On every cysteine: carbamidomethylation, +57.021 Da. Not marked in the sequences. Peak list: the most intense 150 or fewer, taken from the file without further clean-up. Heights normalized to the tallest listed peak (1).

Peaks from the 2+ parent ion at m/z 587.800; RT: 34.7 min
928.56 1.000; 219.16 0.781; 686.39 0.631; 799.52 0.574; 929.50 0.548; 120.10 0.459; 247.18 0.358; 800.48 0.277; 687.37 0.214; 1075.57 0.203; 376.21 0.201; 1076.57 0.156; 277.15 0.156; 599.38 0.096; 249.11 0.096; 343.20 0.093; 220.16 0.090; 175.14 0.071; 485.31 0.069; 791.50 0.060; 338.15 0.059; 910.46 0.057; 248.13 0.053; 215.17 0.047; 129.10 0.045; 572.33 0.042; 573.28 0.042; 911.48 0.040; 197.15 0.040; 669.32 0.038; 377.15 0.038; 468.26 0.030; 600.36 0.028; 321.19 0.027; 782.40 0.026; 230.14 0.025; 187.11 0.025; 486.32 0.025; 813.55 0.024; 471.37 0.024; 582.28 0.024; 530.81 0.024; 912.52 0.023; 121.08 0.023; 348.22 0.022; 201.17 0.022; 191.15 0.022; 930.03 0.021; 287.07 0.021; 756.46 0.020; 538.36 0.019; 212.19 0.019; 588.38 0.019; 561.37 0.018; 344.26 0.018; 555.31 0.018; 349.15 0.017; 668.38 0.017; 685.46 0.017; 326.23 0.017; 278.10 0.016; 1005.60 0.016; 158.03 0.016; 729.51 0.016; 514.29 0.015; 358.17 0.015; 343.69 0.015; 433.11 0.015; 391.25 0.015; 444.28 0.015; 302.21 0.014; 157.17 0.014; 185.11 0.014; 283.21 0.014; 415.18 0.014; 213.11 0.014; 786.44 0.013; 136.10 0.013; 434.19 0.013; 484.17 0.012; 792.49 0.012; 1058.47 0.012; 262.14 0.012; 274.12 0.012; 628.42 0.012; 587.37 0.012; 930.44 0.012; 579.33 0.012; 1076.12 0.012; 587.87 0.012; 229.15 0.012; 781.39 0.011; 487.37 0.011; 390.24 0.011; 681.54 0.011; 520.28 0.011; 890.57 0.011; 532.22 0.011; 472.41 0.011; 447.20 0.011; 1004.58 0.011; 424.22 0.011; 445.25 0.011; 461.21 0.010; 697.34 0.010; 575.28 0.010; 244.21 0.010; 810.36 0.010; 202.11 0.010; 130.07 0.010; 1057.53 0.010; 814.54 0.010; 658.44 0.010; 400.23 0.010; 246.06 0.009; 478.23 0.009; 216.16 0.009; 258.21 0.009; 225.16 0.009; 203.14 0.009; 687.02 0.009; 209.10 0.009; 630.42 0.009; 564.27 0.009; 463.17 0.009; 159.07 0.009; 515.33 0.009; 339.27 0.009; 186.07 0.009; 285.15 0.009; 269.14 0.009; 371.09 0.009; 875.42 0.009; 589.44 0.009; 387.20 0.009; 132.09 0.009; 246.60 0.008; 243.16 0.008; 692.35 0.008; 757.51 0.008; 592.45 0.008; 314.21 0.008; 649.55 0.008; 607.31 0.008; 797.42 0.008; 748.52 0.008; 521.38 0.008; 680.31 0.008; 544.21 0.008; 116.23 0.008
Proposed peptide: VFEISNFYR, near certain
Modified residues: none | Chemical formula: C56H79N13O15 | Calculated mass: 1173.5819 Da | Backbone bonds with an ion: 8 of 8 | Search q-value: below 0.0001 | Taxon: Nitrosopumilus maritimus | Observed mass: 1173.585 Da
Fragment assignments:
y7	928.56
a2	219.16
y5	686.39
y6	799.52
y7 13C	929.50
immonium F	120.10
b2	247.18
y6 13C	800.48
y8	1075.57
b3	376.21
y4	599.38
y1	175.14
y3	485.31
y2	338.15
y7-18	910.46
y5-17	669.32
b3 13C	377.15
y3-17	468.26
y4 13C	600.36
y2-17	321.19
y6-17	782.40
b2-17	230.14
y3 13C	486.32
b4-18	471.37
y4-17	582.28
a3	348.22

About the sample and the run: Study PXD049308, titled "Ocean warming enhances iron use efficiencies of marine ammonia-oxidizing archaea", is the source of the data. The sample comes from Nitrosopumilus maritimus SCM1. Sample details: strain: SCM1; material: whole cells; medium: trace metal clean medium with 1 mM ammonia. Proteins were proteolysed with trypsin. Tandem mass spectra were obtained on Orbitrap Fusion. Fragment tolerance: 0.5 m/z.